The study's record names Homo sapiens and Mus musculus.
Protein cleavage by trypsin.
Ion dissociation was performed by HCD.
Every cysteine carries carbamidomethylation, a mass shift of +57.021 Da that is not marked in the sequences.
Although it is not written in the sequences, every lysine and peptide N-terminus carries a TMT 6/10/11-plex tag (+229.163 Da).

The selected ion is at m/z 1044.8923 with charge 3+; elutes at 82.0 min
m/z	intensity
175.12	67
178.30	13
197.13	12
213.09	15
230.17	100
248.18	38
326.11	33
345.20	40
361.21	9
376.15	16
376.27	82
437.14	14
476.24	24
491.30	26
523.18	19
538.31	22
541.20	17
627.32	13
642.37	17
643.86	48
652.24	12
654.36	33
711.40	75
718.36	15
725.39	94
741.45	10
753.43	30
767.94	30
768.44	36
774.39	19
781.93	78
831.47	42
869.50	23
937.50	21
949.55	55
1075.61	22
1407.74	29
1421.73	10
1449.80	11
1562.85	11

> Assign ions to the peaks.
376.27  y1
491.30  y2
654.36  y3
753.43  y4
949.55  y6
361.21  b1
476.24  b2
718.36  b4
1075.61  b5
538.31  b5^2
643.86  b7^2
725.39  b8^2
1562.85  b9
781.93  b9^2
831.47  b10^2
937.50  b12^2
1407.74  y10-CH4SO
197.13  int. VP
213.09  int. PD
376.15  int. PDY
523.18  int. PDYM[Oxidation]
230.17  intact tag

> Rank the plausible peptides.
1) MDLEKPNYIVPDYM[Oxidation]PVVYDK - 0.99